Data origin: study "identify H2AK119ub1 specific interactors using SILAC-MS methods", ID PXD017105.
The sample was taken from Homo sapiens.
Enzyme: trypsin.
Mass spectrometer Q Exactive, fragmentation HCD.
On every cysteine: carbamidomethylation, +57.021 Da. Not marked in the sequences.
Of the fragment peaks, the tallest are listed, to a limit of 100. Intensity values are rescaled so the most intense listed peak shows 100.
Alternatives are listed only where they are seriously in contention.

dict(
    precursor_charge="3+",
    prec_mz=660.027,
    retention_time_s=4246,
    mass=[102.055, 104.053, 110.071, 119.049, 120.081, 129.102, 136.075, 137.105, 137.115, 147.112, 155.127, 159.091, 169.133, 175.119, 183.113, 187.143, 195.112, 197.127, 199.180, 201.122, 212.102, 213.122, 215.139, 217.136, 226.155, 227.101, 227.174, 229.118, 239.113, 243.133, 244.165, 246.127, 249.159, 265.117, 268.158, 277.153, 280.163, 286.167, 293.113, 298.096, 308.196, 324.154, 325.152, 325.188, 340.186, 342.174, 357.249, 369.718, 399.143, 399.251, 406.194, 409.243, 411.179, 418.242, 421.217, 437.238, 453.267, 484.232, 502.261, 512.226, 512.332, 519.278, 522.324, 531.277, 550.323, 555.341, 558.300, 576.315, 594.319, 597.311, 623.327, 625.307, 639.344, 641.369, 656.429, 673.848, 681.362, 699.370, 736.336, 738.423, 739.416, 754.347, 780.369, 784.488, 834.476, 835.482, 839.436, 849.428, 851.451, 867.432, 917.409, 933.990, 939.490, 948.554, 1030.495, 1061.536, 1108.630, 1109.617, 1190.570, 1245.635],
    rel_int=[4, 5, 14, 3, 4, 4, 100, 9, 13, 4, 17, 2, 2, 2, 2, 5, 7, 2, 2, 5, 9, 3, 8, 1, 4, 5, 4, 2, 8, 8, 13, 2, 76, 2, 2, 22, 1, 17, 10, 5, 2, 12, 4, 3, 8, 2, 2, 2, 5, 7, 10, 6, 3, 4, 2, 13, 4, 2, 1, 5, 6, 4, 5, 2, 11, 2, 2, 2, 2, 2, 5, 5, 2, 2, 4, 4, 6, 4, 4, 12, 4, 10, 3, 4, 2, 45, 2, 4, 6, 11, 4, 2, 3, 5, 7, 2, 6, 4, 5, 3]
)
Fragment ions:
- y1, 155.127
- y2, 286.167
- y3, 399.251
- y4, 512.332
- y5, 641.369
- y6, 738.423
- y6(2+), 369.718
- y7, 835.482
- y7(2+), 418.242
- y8, 948.554
- y10, 1245.635
- y10(2+), 623.327
- y11(2+), 673.848
- y14(2+), 851.451
- b2, 277.153
- b3, 406.194
- b4, 519.278
- b8, 1030.495
- y1-H2O, 137.115
- y7-H2O(2+), 409.243
- a2, 249.159
- internal LT-CO, 187.143
- internal PP, 195.112
- internal LT-H2O, 197.127
- internal LL-CO, 199.180
- internal LT, 215.139
- internal PE, 227.101
- internal LL, 227.174
- internal TH, 239.113
- internal EL, 243.133
- internal YE-CO, 265.117
- internal YE, 293.113
- internal HC, 298.096
- internal IPP, 308.196
- internal PPE, 324.154
- internal PEI, 340.186
- internal THC, 399.143
- internal HCI, 411.179
- internal IPPE, 437.238
- internal PEII, 453.267
- internal LTHC, 512.226
- internal PPEII, 550.323
- internal PPEIIM, 681.362
- imm E, 102.055
- imm M, 104.053
- imm H, 110.071
- imm Y, 136.075
Interpretation: LYELLTHCIPPEIIMK(+8), probability 99%
Chemical formula: C85[13C]6H148N18[15N]2O24S2
Theoretical neutral mass: 1977.0559 Da
Bonds covered: 13 of 15
Protein: Replication factor C subunit 3 (RFC3, P40938)
Organism: Homo sapiens
Residues the ladder does not order: L1-Y2, H7-C8